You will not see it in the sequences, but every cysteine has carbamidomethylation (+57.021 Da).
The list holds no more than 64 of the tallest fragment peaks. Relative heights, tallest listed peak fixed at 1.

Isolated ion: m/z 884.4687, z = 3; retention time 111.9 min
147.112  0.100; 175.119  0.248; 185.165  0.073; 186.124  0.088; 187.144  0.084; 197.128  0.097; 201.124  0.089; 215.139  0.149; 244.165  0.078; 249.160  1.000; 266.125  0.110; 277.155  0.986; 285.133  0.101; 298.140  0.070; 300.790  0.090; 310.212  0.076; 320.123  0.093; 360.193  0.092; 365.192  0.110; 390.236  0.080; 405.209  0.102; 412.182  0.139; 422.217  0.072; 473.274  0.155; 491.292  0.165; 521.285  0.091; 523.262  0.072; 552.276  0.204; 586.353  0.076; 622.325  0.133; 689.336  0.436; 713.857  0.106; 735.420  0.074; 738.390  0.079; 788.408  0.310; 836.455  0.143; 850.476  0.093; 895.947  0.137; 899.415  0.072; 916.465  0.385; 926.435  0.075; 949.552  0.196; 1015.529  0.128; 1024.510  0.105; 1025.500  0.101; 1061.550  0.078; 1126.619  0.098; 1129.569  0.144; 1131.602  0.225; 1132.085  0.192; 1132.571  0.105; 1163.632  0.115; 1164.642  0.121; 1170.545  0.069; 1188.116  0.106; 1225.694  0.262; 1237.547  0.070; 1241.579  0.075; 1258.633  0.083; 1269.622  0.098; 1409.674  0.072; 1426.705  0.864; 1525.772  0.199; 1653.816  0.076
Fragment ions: 175.12 y1, 405.21 y3, 552.28 y4, 689.34 y5, 788.41 y6, 916.47 y7, 1015.53 y8, 1129.57 y9, 1258.63 y10, 1426.71 y12, 713.86 y12^2, 1525.77 y13, 1653.82 y14, 895.95 y15^2, 1024.51 y18^2, 1131.60 y20^2, 1188.12 y21^2, 277.16 b2, 390.24 b3, 491.29 b4, 1126.62 b10, 1225.69 b11, 1241.58 y10-17, 1409.67 y12-17, 473.27 b4-18, 586.35 b5-18, 249.16 a2, 187.14 internal IT-28, 197.13 internal VP, 215.14 internal IT, 266.13 internal HQ, 285.13 internal HF, 298.14 internal PAE, 365.19 internal VHQ, 412.18 internal PAEN, 422.22 internal GVHQ
Candidates:
* IYITLTGVHQVPAENVQVHFTER: 0.99
Modifications: none
Molecular formula: C120H187N33O35
Calculated monoisotopic mass: 2650.3867 Da
Precursor mass error: -0.9 ppm
Protein: Calcyclin-binding protein (Cacybp, Q6AYK6)
Location: 90-112

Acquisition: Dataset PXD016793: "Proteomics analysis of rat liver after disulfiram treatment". Sample origin: Rattus norvegicus. Sample details: strain: Sprague-Dawley; material: liver; treatment: disulfiram; dose: 100 mg/kg body weight; medium: standard diet; time: 12 weeks. Digestion protease: trypsin. The mass spectrometer used was Q Exactive, with HCD as the fragmentation method.